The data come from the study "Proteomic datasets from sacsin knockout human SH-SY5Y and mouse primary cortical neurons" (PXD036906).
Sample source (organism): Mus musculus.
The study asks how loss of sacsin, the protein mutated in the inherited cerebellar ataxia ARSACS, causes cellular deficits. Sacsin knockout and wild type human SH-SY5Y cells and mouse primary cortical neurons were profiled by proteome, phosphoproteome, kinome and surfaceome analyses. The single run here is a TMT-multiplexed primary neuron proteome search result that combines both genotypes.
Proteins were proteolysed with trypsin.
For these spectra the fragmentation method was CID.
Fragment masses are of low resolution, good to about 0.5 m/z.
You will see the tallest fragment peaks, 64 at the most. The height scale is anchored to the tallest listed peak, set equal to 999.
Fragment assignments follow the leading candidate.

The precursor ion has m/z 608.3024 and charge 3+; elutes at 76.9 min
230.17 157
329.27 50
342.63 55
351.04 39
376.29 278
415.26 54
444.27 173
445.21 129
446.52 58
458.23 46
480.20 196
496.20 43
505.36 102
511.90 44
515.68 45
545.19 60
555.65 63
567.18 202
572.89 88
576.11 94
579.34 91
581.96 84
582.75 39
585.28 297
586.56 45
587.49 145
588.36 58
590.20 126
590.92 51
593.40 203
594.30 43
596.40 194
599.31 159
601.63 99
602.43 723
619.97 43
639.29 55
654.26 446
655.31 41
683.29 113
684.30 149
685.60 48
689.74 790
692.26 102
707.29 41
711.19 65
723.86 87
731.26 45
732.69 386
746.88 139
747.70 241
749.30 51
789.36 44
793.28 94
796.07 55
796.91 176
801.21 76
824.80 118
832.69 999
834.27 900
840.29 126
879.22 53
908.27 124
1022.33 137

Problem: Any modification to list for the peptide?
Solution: Yes, this peptide carries a TMT 6/10/11-plex tag on the N-terminus.

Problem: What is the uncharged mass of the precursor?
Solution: M = (m/z − 1.00728) × 3 = 1821.885 Da.

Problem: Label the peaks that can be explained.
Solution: y8(2+) (458.23); y4 (480.20); b7(2+) (511.90); y9(2+) (515.68); y5 (567.18); b3 (579.34); b8(2+) (585.28); prec-18(3+) (602.43); y6 (654.26); y6 M+1 (655.31); b4 (692.26); y13(2+) (723.86); b12(2+) (789.36); b5 (793.28); y7 (801.21); b13(2+) (824.80); b6 (908.27); b7 (1022.33)

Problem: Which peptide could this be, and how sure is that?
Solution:
1) [+229.1629]-FSDLTDNFSSPHAR | 99%

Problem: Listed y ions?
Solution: y4, y5, y6, y7, y8, y9 and y13.

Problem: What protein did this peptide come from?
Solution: Double-stranded RNA-specific editase 1 (Adarb1, Q91ZS8), residues 335 to 348.

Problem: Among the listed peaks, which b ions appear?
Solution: b3, b4, b5, b6, b7, b8, b12 and b13.